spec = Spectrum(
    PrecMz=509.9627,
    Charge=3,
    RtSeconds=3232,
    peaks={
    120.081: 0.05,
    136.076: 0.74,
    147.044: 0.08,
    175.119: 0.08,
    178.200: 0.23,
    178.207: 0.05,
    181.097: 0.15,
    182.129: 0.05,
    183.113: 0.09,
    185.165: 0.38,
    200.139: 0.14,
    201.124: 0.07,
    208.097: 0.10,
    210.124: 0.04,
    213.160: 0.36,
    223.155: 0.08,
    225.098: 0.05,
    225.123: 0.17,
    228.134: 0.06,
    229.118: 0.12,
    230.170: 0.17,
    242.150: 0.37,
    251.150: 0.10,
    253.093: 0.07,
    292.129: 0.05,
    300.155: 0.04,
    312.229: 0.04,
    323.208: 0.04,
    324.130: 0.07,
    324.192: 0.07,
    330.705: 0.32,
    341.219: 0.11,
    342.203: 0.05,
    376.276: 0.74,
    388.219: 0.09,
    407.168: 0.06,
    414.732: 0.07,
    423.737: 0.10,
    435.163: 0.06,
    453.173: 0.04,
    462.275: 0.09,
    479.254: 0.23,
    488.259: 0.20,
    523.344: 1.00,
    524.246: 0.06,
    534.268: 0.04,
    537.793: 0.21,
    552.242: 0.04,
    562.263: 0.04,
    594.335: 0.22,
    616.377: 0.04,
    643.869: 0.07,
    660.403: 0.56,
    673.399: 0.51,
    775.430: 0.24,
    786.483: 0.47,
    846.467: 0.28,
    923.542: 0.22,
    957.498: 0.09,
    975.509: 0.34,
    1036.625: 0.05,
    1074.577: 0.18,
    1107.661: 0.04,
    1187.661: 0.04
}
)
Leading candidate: IQVLVEADHFK(tmt)
Conf.: 99%
Modified residues: a TMT 6/10/11-plex tag on K11
Formula: C68[13C]4H115N16[15N]O19
Error: +0.2 ppm
Share of listed intensity explained: 68%
Backbone bonds with an ion: 9 of 10
Source protein: Galectin-3 (Lgals3, P16110)
Organism: Mus musculus
Measured neutral mass: 1526.866 Da
Residues whose order the peaks leave open: I1-Q2
Identified fragments: [(523.34, "y2"), (376.28, "y1"), (660.40, "y3"), (185.17, "internal VL-CO"), (242.15, "b2"), (213.16, "internal VL"), (975.51, "y6"), (330.71, "y3++"), (846.47, "y5"), (775.43, "y4"), (479.25, "y6-H2O++"), (594.34, "y8++"), (537.79, "y7++"), (488.26, "y6++"), (1074.58, "y7"), (230.17, "cleaved tag"), (225.12, "b2-NH3"), (200.14, "internal QV-CO"), (229.12, "internal VE"), (341.22, "b3"), (423.74, "y5++"), (388.22, "y4++"), (957.50, "y6-H2O"), (201.12, "internal VE-CO"), (324.13, "internal ADH"), (324.19, "b3-NH3"), (414.73, "y5-H2O++"), (643.87, "y9++"), (253.09, "internal DH"), (228.13, "internal QV"), (120.08, "imm(F)"), (225.10, "internal DH-CO"), (342.20, "internal LVE"), (312.23, "internal VLV"), (1187.66, "y8"), (323.21, "b3-H2O"), (300.16, "internal VEA"), (453.17, "internal EADH")]

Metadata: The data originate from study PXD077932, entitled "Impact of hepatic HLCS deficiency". Species of origin: Mus musculus. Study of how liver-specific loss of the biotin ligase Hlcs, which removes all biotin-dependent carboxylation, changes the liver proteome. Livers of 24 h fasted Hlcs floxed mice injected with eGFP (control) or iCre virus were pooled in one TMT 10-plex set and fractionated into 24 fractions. Conditions of this sample: run type: fraction series; material: liver; genotype: Hlcs floxed; time: 24 h fasted; tmt mix: eGFP-injected control and iCre-injected Hlcs liver knockout; fraction: 14. Digestion protease: trypsin. MS/MS on Orbitrap Fusion Lumos, fragmentation by HCD.